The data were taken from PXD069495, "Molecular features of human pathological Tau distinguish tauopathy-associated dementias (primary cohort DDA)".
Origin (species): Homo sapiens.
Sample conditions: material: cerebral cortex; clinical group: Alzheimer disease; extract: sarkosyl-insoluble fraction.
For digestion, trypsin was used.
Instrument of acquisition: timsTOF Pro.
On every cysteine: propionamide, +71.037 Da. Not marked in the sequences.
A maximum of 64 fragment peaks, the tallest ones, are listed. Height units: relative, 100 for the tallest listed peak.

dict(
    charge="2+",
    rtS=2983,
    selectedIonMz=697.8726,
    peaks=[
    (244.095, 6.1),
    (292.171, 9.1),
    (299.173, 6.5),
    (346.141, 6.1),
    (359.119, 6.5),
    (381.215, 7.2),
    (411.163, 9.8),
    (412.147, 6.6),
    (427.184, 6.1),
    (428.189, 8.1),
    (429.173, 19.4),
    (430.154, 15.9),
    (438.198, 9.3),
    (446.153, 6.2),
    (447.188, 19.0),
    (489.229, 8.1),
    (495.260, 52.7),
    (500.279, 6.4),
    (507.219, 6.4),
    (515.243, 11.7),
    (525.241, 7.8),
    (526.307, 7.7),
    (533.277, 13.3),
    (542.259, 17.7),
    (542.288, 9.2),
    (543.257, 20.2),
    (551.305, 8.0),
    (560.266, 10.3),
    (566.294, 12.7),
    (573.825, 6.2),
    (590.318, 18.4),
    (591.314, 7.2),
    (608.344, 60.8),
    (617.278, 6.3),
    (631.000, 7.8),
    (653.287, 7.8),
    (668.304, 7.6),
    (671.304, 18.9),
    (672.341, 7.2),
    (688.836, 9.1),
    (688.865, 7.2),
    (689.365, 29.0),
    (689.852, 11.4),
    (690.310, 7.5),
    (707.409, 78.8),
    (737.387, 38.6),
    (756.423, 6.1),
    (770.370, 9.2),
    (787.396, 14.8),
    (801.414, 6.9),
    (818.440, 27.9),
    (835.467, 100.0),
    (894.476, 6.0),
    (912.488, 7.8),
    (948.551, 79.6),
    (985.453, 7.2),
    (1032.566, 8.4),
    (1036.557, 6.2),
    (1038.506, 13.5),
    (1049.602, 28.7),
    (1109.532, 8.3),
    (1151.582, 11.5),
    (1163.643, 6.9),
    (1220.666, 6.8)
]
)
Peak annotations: y3 = 381.215; y4 = 495.260; y5 = 608.344; y6 = 707.409; y7 = 835.467; y8 = 948.551; y9 = 1049.602; y10 = 1163.643; y11 = 1220.666; b4 = 346.141; b5 = 447.188; b6 = 560.266; b8 = 787.396; y5-NH3 = 591.314; y7-NH3 = 818.440; y9-NH3 = 1032.566; b5-H2O = 429.173; b5-NH3 = 430.154; b6-H2O = 542.259; b7-NH3 = 671.304; b8-NH3 = 770.370; prec-H2O++ = 688.865; LNA internal = 299.173
Likeliest peptide: SSGNTLQVLNAYK
Reliability: 0.99
Mods: none | Molecular formula: C60H99N17O21 | Calculated mass: 1393.7201 Da | Bond coverage: 9 of 12 | Termini: one end was not made by the enzyme | Order not shown by the fragments: A11-K13